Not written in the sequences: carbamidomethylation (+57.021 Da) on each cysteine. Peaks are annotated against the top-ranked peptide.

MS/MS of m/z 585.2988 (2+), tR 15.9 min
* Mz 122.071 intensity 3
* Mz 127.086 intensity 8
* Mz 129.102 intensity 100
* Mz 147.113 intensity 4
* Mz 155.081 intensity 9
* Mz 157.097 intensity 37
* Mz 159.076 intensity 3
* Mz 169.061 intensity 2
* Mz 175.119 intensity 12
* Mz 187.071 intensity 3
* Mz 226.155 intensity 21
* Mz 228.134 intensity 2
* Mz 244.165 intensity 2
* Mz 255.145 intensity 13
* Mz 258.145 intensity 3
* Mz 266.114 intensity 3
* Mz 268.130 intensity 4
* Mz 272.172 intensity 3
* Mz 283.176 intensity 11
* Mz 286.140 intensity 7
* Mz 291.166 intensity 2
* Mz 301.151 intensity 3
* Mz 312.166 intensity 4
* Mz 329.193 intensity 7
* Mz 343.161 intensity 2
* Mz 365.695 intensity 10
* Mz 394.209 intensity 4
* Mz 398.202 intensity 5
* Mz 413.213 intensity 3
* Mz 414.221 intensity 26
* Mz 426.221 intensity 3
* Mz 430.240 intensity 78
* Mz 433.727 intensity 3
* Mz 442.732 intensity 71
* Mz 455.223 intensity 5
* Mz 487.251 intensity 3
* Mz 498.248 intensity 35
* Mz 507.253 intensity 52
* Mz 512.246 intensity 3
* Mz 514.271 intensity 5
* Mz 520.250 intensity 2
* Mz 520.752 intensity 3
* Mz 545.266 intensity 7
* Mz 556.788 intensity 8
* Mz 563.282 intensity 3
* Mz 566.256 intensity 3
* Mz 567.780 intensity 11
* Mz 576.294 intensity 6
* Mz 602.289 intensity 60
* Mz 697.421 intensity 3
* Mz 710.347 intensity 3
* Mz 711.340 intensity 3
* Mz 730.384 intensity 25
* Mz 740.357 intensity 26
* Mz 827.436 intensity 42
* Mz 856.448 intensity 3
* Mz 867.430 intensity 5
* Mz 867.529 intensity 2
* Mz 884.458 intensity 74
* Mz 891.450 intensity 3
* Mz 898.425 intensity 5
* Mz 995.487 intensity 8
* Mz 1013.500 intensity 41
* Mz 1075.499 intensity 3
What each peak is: 127.086 (internal-GP-CO); 129.102 (a2); 155.081 (internal-GP); 157.097 (b2); 159.076 (internal-TG); 169.061 (internal-EG-H2O); 175.119 (y1); 187.071 (internal-EG); 226.155 (internal-PK); 255.145 (y2-NH3); 258.145 (a3); 268.130 (b3-H2O); 272.172 (y2); 283.176 (internal-GPK); 286.140 (b3); 301.151 (internal-KGD); 312.166 (y3-NH3); 329.193 (y3); 343.161 (b4); 365.695 (y7^2); 398.202 (internal-PKGD); 413.213 (y4-NH3); 414.221 (y8^2); 430.240 (y4); 433.727 (y9-H2O^2); 442.732 (y9^2); 498.248 (b11^2); 507.253 (y10^2); 545.266 (y5); 556.788 (y11^2); 576.294 (parent-H2O^2); 602.289 (y6); 730.384 (y7); 740.357 (b8); 827.436 (y8); 867.430 (y9-NH3); 884.458 (y9); 898.425 (b10); 995.487 (b11); 1013.500 (y10)
Best hit: GVEGPKGDTGPR
Confidence: confident, 99%
PTMs: none | Elemental formula: C48H80N16O18 | Mass error: -0.5 ppm | Intensity explained: 91% | Bond coverage: 11 of 11 | Measured neutral mass: 1168.583 Da | Stretches of unproven order: none

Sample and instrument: The sample analysed here came from Homo sapiens. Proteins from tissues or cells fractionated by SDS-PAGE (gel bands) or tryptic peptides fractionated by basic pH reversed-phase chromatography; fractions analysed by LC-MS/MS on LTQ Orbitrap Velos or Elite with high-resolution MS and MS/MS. Fragmentation method: HCD.